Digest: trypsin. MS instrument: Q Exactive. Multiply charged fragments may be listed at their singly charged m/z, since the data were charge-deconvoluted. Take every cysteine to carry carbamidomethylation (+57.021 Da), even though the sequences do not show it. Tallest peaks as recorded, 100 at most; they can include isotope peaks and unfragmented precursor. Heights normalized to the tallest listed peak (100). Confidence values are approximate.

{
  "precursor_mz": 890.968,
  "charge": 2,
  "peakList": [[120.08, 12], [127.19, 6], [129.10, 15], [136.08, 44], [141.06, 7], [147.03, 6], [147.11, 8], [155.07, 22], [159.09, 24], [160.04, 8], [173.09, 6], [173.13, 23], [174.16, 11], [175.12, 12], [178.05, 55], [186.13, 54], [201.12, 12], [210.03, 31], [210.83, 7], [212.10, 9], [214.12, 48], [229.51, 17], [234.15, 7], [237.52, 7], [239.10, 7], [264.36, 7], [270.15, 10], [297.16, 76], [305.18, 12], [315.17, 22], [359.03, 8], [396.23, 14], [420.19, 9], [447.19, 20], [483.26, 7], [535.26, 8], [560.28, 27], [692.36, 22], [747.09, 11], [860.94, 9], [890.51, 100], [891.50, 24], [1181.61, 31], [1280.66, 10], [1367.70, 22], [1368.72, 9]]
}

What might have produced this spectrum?
NVTVSVTSSTISSNVASK
Reliability: 99%

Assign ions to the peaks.
129.10 -> y1-H2O; 147.11 -> y1; 173.13 -> internal VT-CO; 186.13 -> a2; 201.12 -> internal VT; 214.12 -> b2; 234.15 -> y2; 297.16 -> b3-H2O; 305.18 -> y3; 315.17 -> b3; 396.23 -> b4-H2O; 483.26 -> b5-H2O; 692.36 -> y7; 1181.61 -> y12; 1280.66 -> y13; 1367.70 -> y14

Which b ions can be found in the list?
b2 and b3.

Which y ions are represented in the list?
y1, y2, y3, y7, y12, y13 and y14.

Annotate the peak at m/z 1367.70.
m/z 1367.70 = y14; the last 14 residues (SVTSSTISSNVASK), charge 1+.